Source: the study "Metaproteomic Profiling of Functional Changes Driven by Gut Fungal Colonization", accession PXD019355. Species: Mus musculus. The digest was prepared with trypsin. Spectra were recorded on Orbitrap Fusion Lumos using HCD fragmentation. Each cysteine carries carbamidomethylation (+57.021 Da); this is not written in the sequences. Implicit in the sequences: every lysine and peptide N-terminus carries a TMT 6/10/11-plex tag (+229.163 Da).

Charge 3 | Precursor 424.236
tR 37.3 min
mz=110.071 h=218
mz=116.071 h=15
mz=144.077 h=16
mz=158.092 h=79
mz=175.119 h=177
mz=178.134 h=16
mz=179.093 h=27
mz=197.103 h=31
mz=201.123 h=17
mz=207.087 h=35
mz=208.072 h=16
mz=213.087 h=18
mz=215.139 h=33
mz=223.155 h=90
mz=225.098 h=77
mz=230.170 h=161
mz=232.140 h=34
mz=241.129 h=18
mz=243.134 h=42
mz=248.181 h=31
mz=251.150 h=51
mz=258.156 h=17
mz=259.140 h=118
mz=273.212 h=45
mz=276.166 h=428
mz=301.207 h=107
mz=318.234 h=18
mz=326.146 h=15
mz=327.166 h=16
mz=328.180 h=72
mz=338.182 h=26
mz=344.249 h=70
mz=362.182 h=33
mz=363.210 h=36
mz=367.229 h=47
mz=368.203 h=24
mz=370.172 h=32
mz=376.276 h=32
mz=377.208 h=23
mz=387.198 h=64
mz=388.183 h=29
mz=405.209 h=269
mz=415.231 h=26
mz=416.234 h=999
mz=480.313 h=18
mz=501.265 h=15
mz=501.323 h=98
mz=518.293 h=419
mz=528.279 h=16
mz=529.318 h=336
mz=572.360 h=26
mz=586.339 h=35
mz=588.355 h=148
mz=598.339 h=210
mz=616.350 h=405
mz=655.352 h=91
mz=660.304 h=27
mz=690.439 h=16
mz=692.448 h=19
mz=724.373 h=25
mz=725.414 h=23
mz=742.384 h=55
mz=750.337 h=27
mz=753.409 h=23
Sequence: ADLSHIETR - high
Mods: only the fixed ones
Formula: C51[13C]4H92N15[15N]O18
Peptide ends: one end was not made by the enzyme
Explained peaks: imm(H) 110.071, y1-NH3 158.092, y1 175.119, int(SH-CO) 197.103, int(LS) 201.123, int(SH-H2O) 207.087, int(IE-CO) 215.139, int(HI-CO) 223.155, int(SH) 225.098, whole tag 230.170, int(IE) 243.134, int(HI) 251.150, y2-H2O 258.156, y2-NH3 259.140, a1 273.212, y2 276.166, b1 301.207, y5(2+) 328.180, int(LSH) 338.182, b5-H2O(2+) 368.203, b5(2+) 377.208, y3-H2O 387.198, y3-NH3 388.183, y3 405.209, b2 416.234, y4-NH3 501.265, a3 501.323, y4 518.293, b3 529.318, a4 588.355, b4-H2O 598.339, b4 616.350, y5 655.352, y6-H2O 724.373, a5 725.414, y6 742.384, b5 753.409